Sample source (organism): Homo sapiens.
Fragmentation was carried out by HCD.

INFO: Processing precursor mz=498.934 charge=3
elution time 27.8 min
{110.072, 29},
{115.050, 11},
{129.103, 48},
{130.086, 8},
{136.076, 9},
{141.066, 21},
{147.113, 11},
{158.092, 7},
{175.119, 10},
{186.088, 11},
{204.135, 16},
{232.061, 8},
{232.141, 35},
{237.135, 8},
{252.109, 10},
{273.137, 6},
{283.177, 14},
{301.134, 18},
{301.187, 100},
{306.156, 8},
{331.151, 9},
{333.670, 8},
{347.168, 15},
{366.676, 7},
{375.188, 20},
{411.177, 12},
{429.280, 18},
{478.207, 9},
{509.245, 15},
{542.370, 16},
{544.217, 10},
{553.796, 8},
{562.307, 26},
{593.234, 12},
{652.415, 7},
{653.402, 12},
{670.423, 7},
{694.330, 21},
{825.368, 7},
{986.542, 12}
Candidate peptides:
* GGASVHNAMQLKPGK (0.99)
Chemical formula: C63H107N21O19S
Share of listed intensity explained: 65%
Source protein: ADP-ribosylhydrolase ARH1 (ADPRH, P54922)
Species: Homo sapiens
Measured neutral mass: 1493.780 Da
Identified fragments: 147.11 y1, 204.14 y2, 301.19 y3, 429.28 y4, 542.37 y5, 670.42 y6, 986.54 y9, 562.31 y10++, 115.05 b2, 186.09 b3, 509.25 b6, 694.33 b8, 825.37 b9, 129.10 y1-H2O, 130.09 y1-NH3, 283.18 y3-H2O, 653.40 y6-NH3, 553.80 y10-NH3++, 158.09 a3, 237.14 int. VH, 252.11 int. HN, 110.07 imm(H)